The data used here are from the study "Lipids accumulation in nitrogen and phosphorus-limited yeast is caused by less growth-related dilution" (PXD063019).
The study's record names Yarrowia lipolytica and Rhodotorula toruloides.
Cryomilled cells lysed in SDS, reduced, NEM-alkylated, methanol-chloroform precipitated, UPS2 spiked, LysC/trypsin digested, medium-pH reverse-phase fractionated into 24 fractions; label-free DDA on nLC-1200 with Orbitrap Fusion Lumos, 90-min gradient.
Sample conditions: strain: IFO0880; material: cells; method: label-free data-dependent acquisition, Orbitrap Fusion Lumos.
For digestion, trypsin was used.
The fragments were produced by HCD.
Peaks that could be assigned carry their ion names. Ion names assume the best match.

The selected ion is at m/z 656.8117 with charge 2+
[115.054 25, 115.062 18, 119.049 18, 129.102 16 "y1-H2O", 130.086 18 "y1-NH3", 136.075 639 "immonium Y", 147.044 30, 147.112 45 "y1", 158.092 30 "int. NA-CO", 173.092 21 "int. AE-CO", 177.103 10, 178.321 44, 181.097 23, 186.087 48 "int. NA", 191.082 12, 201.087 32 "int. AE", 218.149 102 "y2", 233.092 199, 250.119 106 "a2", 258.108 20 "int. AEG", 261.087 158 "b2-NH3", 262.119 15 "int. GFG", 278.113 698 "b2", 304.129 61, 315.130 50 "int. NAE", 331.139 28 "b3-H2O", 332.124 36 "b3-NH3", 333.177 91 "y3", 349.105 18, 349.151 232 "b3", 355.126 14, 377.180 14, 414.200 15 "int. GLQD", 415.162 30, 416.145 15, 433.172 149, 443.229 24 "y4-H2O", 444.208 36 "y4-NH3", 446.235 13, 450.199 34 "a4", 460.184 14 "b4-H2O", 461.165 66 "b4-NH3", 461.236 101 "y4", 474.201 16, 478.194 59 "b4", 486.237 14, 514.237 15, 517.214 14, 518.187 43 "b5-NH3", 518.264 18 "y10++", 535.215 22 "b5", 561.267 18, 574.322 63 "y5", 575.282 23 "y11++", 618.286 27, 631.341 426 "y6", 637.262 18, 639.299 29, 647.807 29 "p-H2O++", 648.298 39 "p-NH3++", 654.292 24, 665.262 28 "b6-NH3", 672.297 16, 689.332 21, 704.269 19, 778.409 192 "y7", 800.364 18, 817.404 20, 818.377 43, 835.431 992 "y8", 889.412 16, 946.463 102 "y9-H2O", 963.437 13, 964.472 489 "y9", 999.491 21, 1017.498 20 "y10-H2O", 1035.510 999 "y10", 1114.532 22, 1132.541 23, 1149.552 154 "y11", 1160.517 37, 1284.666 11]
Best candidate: YNAEGFGLQDAK (0.99)
Precursor error: -0.5 ppm
Explained intensity: 85%
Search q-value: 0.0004
Measured neutral mass: 1311.609 Da